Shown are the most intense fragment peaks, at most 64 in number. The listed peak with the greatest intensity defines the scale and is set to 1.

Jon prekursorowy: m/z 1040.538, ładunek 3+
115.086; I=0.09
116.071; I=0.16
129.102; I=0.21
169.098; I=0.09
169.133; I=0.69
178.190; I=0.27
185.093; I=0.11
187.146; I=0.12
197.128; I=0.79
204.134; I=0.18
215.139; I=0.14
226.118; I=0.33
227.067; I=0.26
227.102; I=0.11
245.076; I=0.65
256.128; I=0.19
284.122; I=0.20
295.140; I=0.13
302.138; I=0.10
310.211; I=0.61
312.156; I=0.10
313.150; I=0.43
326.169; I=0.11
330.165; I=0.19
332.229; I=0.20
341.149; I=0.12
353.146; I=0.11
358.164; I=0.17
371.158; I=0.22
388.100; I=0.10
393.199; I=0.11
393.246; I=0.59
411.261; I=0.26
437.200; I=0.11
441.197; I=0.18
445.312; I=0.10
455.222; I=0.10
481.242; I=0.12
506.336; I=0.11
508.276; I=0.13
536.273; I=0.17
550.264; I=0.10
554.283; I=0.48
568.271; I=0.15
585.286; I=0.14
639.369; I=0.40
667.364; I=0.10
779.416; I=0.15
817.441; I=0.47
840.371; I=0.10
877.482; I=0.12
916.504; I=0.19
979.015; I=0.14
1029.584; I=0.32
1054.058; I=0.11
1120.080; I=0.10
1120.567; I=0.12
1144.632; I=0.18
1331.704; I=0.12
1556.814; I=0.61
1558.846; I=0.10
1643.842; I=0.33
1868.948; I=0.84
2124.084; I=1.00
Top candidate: EDLPVITIDPASPQSPESVDLVNEELKGK
Confidence in the match: 99%
Mods: none
Molecular formula: C136H223N33O50
Share of listed intensity explained: 77%
Cleavages seen: 15 of 28
Identified fragments: 204.13 = y2 +GK; 332.23 = y3 +K; 445.31 = y4 +L; 817.44 = y7 +NEE; 916.50 = y8 +V; 1029.58 = y9 +L; 1144.63 = y10 +D; 1556.81 = y14; 1643.84 = y15 +S; 1868.95 = y17 +PQ; 2124.08 = y20 +PAS; 245.08 = b2 +ED; 358.16 = b3 +L; 554.28 = b5 +PV; 667.36 = b6 +I; 129.10 = y1-H2O; 227.07 = b2-H2O; 437.20 = b4-H2O; 536.27 = b5-H2O; 330.17 = a3; 639.37 = a6; 169.10 = int(PA); 169.13 = int(PV-CO); 185.09 = int(SP); 187.15 = int(IT-CO); 197.13 = int(PV); 215.14 = int(IT); 226.12 = int(PQ); 227.10 = int(PE); 256.13 = int(PAS); 284.12 = int(DPA); 295.14 = int(SPQ-H2O); 310.21 = int(LPV); 313.15 = int(SPQ); 326.17 = int(DLP); 371.16 = int(DPAS); 411.26 = int(PVIT); 481.24 = int(PASPQ); 568.27 = int(PASPQS)

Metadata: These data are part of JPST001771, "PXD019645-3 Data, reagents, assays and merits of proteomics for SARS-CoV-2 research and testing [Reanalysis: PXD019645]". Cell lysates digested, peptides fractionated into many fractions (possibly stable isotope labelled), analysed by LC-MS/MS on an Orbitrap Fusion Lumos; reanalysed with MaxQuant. The protease here was trypsin. MS used: Orbitrap Fusion Lumos.